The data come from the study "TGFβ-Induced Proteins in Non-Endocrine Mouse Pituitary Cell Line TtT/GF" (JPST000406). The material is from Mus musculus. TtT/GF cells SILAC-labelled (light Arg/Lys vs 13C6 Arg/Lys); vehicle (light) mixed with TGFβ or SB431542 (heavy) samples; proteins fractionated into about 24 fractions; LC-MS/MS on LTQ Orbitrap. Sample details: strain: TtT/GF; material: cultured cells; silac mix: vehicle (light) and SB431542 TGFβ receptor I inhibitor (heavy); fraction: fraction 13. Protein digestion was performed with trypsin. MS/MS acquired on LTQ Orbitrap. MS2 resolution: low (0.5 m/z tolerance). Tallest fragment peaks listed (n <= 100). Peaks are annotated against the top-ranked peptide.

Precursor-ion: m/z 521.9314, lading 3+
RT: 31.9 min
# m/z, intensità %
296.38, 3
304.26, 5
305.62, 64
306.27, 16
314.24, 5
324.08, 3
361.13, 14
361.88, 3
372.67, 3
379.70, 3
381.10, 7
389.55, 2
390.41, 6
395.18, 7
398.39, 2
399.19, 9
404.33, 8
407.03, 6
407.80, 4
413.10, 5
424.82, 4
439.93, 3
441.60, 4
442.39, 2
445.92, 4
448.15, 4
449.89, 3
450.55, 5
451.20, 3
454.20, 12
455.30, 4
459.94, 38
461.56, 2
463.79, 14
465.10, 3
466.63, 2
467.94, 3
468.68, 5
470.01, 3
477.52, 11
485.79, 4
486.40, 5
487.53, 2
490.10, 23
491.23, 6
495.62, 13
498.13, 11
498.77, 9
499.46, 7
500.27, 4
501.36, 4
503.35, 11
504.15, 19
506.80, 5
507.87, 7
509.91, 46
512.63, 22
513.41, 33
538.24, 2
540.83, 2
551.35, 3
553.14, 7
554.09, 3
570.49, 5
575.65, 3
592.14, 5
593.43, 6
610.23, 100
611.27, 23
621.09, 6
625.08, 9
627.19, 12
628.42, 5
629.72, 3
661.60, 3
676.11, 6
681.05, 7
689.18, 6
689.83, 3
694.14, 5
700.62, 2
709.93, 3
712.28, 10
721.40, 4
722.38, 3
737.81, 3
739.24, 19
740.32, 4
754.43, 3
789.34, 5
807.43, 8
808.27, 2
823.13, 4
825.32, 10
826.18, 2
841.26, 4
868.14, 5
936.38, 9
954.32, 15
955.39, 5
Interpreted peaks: 610.23 y6, 305.62 y6^2+, 739.24 y7, 459.94 y13^3+, 324.08 b3, 538.24 b5, 625.08 b6, 712.28 b7, 825.32 b8, 954.32 b9, 477.52 b9^2+, 361.13 y7-H2O^2+, 404.33 b8-H2O^2+, 936.38 b9-H2O, 513.41 y10^2+ or y5, 611.27 y6 isotope, 740.32 y7 isotope, 826.18 b8 isotope, 955.39 b9 isotope
Ranked matches:
- ADHTLSSLEPAHSAK [90%]
PTMs: none | Molecular formula: C66H106N20O24 | Calculated monoisotopic mass: 1562.7689 Da | Precursor mass error: +2.2 ppm | Order taken from the database: A1-D2, T4-L5, P10-K15